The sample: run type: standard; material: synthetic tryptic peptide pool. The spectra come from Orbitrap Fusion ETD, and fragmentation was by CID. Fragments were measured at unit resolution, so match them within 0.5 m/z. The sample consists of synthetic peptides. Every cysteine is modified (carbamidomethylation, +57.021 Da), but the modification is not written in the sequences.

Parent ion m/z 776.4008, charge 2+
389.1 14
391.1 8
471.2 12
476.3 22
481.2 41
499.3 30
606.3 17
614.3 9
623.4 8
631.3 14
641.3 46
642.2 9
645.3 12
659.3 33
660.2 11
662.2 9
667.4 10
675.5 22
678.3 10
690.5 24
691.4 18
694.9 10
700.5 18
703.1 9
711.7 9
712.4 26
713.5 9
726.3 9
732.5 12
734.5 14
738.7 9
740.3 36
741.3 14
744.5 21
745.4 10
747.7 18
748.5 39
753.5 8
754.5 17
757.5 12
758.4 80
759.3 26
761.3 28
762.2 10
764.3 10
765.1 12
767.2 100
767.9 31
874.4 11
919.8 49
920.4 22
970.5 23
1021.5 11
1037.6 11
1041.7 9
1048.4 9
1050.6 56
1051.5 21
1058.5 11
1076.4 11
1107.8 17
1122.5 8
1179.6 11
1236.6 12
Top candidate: FKDMPATQMLLEK 95%
Formula: C69H114N16O20S2 | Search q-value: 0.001 | Order not fixed by the main ion series: K2-A6, T7-M9, L10-K13
Assignments:
389.1 14 ?
391.1 8 ?
471.2 12 ?
476.3 22 ?
481.2 41 ?
499.3 30 ?
606.3 17 ?
614.3 9 ?
623.4 8 ?
631.3 14 ?
641.3 46 ?
642.2 9 ?
645.3 12 ?
659.3 33 ?
660.2 11 ?
662.2 9 ?
667.4 10 ?
675.5 22 ?
678.3 10 ?
690.5 24 b6
691.4 18 ?
694.9 10 ?
700.5 18 ?
703.1 9 y12++
711.7 9 ?
712.4 26 ?
713.5 9 ?
726.3 9 ?
732.5 12 ?
734.5 14 ?
738.7 9 ?
740.3 36 ?
741.3 14 ?
744.5 21 ?
745.4 10 ?
747.7 18 ?
748.5 39 ?
753.5 8 ?
754.5 17 ?
757.5 12 ?
758.4 80 ?
759.3 26 ?
761.3 28 ?
762.2 10 ?
764.3 10 ?
765.1 12 ?
767.2 100 precursor-H2O++
767.9 31 ?
874.4 11 ?
919.8 49 ?
920.4 22 ?
970.5 23 ?
1021.5 11 ?
1037.6 11 ?
1041.7 9 ?
1048.4 9 ?
1050.6 56 b9
1051.5 21 b9 M+1
1058.5 11 ?
1076.4 11 ?
1107.8 17 ?
1122.5 8 ?
1179.6 11 ?
1236.6 12 ?